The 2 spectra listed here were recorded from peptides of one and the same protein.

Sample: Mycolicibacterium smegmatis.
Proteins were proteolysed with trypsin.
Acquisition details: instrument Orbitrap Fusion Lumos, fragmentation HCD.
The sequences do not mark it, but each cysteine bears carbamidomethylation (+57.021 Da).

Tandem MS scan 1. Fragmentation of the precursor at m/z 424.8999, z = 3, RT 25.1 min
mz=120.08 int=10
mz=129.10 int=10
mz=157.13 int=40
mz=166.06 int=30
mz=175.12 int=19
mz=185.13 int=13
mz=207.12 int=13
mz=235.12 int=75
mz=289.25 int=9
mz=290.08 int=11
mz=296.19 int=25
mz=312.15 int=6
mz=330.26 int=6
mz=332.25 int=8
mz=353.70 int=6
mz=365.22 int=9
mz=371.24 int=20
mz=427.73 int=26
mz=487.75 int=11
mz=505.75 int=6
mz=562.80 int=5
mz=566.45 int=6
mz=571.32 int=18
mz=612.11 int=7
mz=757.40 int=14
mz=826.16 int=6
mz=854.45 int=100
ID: LAPHPWAEPVR (99%)
Assignments:
  157.13 a2
  175.12 y1
  185.13 b2
  207.12 int. PH-CO
  235.12 int. PH
  371.24 y3
  427.73 y7^2
  571.32 y5
  757.40 y6
  854.45 y7

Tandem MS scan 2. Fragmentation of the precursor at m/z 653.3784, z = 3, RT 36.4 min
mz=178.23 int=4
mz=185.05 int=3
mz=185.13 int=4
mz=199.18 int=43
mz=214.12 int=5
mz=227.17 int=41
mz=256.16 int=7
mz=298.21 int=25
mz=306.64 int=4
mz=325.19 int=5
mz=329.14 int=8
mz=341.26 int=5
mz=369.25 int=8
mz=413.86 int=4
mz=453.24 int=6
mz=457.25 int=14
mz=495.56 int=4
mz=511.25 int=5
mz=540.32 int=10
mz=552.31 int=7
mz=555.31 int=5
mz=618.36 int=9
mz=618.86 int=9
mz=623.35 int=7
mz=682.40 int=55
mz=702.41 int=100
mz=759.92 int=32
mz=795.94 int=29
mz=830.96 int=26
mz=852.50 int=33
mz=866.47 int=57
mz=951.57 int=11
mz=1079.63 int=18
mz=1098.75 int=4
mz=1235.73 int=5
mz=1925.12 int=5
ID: LLAAADPAGVQVAVPKPGQR (99%)
Assignments:
  185.13 int. LA
  199.18 a2
  214.12 int. AAA
  227.17 b2
  256.16 int. LAA
  298.21 b3
  325.19 int. PAGV
  329.14 int. AAAD
  341.26 a4
  369.25 b4
  453.24 int. PAGVQ
  457.25 y4
  540.32 y10^2
  552.31 int. PAGVQV
  555.31 b6
  618.36 y12^2
  618.86 y12^2 iso1
  682.40 y6
  702.41 y14^2
  759.92 y15^2
  830.96 y17^2
  852.50 y8
  866.47 y18^2
  951.57 y9
  1079.63 y10
  1235.73 y12

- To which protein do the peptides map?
  Zn-dependent hydrolase of the beta-lactamase fold-like protein (MSMEI_5488, I7FSV3).

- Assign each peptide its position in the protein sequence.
  LAPHPWAEPVR (326-336), LLAAADPAGVQVAVPKPGQR (338-357).

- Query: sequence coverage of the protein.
  They account for 31 of the protein's 371 residues (8%).